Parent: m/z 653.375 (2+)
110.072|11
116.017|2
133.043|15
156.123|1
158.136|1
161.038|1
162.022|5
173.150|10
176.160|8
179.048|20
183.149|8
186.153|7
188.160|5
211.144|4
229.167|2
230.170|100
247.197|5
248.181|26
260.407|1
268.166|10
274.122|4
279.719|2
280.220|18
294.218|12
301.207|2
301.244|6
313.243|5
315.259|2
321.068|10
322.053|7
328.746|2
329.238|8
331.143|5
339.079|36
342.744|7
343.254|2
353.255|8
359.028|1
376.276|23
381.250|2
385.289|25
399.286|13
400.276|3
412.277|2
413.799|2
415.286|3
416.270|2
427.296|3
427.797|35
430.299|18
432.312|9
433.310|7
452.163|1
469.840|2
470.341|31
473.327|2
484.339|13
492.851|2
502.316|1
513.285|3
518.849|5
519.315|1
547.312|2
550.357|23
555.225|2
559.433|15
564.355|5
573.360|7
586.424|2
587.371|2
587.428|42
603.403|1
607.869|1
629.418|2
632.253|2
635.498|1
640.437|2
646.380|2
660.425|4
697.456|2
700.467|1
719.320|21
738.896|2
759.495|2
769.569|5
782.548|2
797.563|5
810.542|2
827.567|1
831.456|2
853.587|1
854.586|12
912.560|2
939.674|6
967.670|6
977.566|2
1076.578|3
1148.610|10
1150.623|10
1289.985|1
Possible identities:
* [+229.1629]-K[+229.1629]PIGLC[+57.0215]C[+57.0215]: fairly confident, 95%
Modifications: a TMT 6/10/11-plex tag on the N-terminus, a TMT 6/10/11-plex tag on K1, carbamidomethylation on C6 and carbamidomethylation on C7
Chemical formula: C51[13C]8H102N12[15N]2O14S2
Cleavages seen: 5 of 6
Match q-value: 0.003
Precursor neutral mass: 1304.735 Da
Peptide ends: one end was not made by the enzyme
Order not fixed by the main ion series: P2-I3
Matched peaks: imm(C(cam)) = 133.043 | y1-H2O = 161.038 | y1 = 179.048 | intact tag = 230.170 | int PIG = 268.166 | y2-H2O = 321.068 | int GLC[+57.0215] = 331.143 | y2 = 339.079 | int PIGL = 381.250 | b4++ = 427.797 | y3 = 452.163 | b5++ = 484.339 | a1 = 559.433 | b6++ = 564.355 | b1 = 587.428 | y6 = 719.320 | a3 = 769.569 | b3 = 797.563 | b4 = 854.586 | a5 = 939.674 | b5 = 967.670

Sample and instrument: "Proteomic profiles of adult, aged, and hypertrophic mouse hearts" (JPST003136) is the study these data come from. In terms of species, the sample is from Mus musculus. Experimental condition: strain: C57BL/6J; material: heart left ventricle. Digestion enzyme: trypsin. MS/MS on Q Exactive, fragmentation by HCD.